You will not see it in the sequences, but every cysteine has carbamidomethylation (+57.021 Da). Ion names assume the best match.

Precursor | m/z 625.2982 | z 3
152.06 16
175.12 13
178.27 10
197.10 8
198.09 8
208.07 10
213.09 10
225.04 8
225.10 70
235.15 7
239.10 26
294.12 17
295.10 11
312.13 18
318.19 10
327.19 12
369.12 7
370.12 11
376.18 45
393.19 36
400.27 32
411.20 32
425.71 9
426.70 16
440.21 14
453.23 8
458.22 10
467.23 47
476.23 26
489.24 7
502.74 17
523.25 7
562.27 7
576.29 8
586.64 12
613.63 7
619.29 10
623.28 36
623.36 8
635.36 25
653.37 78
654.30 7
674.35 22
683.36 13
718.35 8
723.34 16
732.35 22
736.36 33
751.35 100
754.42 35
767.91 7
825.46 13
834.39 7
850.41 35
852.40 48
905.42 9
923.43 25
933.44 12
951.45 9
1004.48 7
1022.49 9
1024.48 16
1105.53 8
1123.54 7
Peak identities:
175.12,y_1
400.27,y_3
654.30,y_5
751.35,y_6
376.18,y_6 2+
852.40,y_7
426.70,y_7 2+
923.43,y_8
1024.48,y_9
732.35,y_13 2+
225.10,b_2
312.13,b_3
411.20,b_4
623.28,b_6
736.36,b_7
850.41,b_8
425.71,b_8 2+
951.45,b_9
476.23,b_9 2+
1022.49,b_10
1123.54,b_11
562.27,b_11 2+
235.15,y_4-H3PO4 2+
653.37,y_6-H3PO4
327.19,y_6-H3PO4 2+
754.42,y_7-H3PO4
834.39,y_7-H2O
825.46,y_8-H3PO4
905.42,y_8-H2O
683.36,y_13-H3PO4 2+
723.34,y_13-H2O 2+
294.12,b_3-H2O
393.19,b_4-H2O
718.35,b_7-H2O
933.44,b_9-H2O
467.23,b_9-H2O 2+
1004.48,b_10-H2O
502.74,b_10-H2O 2+
1105.53,b_11-H2O
197.10,a_2
619.29,precursor-H2O 3+
213.09,int. PD
440.21,int. PDLN
Proposed sequence: SHSVPDLNTATPSS(ph)PKR
Confidence: very likely, 90%
Competing matches: SHSVPDLNTATPS(ph)SPKR [long shot, 5%]
Positional isomers that this scan does not fully resolve.
Formula: C75H125N24O30P
Calculated monoisotopic mass: 1872.8731 Da
Intensity explained: 81%
Observed mass: 1872.873 Da
Residues whose order the peaks leave open: S1-H2, P5-D6, S13-S14, P15-K16

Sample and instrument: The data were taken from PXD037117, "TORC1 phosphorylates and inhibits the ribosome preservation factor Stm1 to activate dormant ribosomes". Species in the dataset: Saccharomyces cerevisiae and Homo sapiens. Sample conditions: extract: phosphopeptides (Fe(III)-IMAC enrichment). MS instrument: Orbitrap Fusion Lumos.